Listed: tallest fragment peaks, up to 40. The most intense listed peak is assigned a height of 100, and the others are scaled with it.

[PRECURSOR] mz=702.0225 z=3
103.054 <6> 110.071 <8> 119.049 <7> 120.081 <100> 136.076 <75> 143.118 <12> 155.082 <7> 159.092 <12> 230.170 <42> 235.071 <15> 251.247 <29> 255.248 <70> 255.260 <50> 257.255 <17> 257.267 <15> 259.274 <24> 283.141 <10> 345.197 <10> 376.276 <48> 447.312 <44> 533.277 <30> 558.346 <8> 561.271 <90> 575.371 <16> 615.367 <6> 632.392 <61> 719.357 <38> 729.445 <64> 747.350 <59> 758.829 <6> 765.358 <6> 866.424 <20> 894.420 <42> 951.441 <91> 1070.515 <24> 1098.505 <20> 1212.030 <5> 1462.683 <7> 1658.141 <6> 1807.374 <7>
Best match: (tmt)-DSEWFGFYNPGQAK(tmt) (0.99)
Formula: C93[13C]8H140N20[15N]2O27; Monoisotopic mass: 2103.0467 Da; Mass error: -0.5 ppm; Explained intensity: 76%; Bonds covered: 11 of 13; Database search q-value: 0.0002; Source protein: Palmitoyl-protein thioesterase 1 (MGAL_10B082626, A0A8B6D6E2); Protein positions: 232-245; Species: Mytilus galloprovincialis; Residues whose order the peaks leave open: S2-E3, Y8-N9
Peak assignments:
103.054 <6> [n/a] 110.071 <8> [n/a] 119.049 <7> [n/a] 120.081 <100> [immonium F] 136.076 <75> [immonium Y] 143.118 <12> [n/a] 155.082 <7> [int PG] 159.092 <12> [immonium W] 230.170 <42> [intact tag] 235.071 <15> [n/a] 251.247 <29> [n/a] 255.248 <70> [n/a] 255.260 <50> [n/a] 257.255 <17> [n/a] 257.267 <15> [n/a] 259.274 <24> [n/a] 283.141 <10> [int PGQ] 345.197 <10> [b1] 376.276 <48> [y1] 447.312 <44> [y2] 533.277 <30> [a3] 558.346 <8> [y3-NH3] 561.271 <90> [b3] 575.371 <16> [y3] 615.367 <6> [y4-NH3] 632.392 <61> [y4] 719.357 <38> [a4] 729.445 <64> [y5] 747.350 <59> [b4] 758.829 <6> [n/a] 765.358 <6> [n/a] 866.424 <20> [a5] 894.420 <42> [b5] 951.441 <91> [b6] 1070.515 <24> [a7] 1098.505 <20> [b7] 1212.030 <5> [n/a] 1462.683 <7> [n/a] 1658.141 <6> [n/a] 1807.374 <7> [n/a]

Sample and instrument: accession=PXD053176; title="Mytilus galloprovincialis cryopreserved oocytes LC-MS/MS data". Species sampled: Mytilus galloprovincialis. Conditions of this sample: material: oocytes; multiplexed conditions: seawater control, DMSO 1.5 M, ethylene glycol 1.5 M, each cryoprotectant with flash freezing or monitored slow freezing; fraction: 6. Peptides were generated by digestion with trypsin. Acquired on LTQ Orbitrap Elite.